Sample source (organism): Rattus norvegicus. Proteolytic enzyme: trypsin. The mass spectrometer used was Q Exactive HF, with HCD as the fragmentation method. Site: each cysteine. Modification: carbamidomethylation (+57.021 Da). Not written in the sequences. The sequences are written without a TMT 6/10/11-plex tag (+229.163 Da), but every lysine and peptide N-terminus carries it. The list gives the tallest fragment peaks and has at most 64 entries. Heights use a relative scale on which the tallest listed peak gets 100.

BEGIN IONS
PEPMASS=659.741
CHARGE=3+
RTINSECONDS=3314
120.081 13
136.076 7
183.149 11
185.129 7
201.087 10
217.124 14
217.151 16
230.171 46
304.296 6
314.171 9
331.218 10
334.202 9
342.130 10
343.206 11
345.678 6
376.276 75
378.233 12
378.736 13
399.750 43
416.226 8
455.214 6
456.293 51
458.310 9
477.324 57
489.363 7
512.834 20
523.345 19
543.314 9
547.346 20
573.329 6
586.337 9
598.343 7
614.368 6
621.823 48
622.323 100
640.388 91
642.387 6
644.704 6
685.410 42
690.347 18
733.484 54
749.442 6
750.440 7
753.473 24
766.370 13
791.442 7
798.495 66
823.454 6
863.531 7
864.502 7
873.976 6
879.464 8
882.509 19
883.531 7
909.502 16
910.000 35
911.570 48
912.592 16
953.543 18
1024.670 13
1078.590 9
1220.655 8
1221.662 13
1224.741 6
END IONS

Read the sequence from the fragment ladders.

The precursor at m/z 659.741, charge 3+, has a neutral mass of 1976.201 Da.

y ions: C-terminus first, starting mass water plus a proton (19.018):
y1 376.276: +357.258 = K(+229.16)
y2 477.324: +101.048 = T
y3 640.388: +163.064 = Y
y4 753.473: +113.085 = L/I
y5 882.509: +129.036 = E
y6 953.543: +71.034 = A
MH+ exceeds the last y ion by 1023.67, corresponding to a gap, left open

b ions, from the N-terminus, starting at a proton (1.007):
b1 331.218: +330.211 = T with the terminal +229.16
b(n) 614.368: +283.150 = tentatively P + W, order unknown
b(n) 685.410: +71.042 = A
b(n) 798.495: +113.085 = L/I
b(n) 911.570: +113.075 = L/I
b(n) 1024.670: +113.100 = L/I
b(n) 1224.741: +200.071 = tentatively A + E, order unknown

Reading, N- to C-terminus: T{283.150}ALLLAELYTK (unresolved stretches are given as masses). L stands for leucine or isoleucine, which have the same mass.

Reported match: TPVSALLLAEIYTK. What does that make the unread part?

PVS accounts for the 283.150 gap (calc. 283.153).
The whole peptide comes to 1976.196 Da, against 1976.201 measured.

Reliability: confident
Ion assignments:
* 376.276 = y1
* 477.324 = y2
* 640.388 = y3
* 753.473 = y4
* 882.509 = y5
* 953.543 = y6
* 331.218 = b1
* 614.368 = b4
* 685.410 = b5
* 798.495 = b6
* 911.570 = b7
* 1024.670 = b8
* 1224.741 = b10
* 864.502 = y5-H2O
* 314.171 = int LAE
* 136.076 = imm Y
* 230.171 = intact tag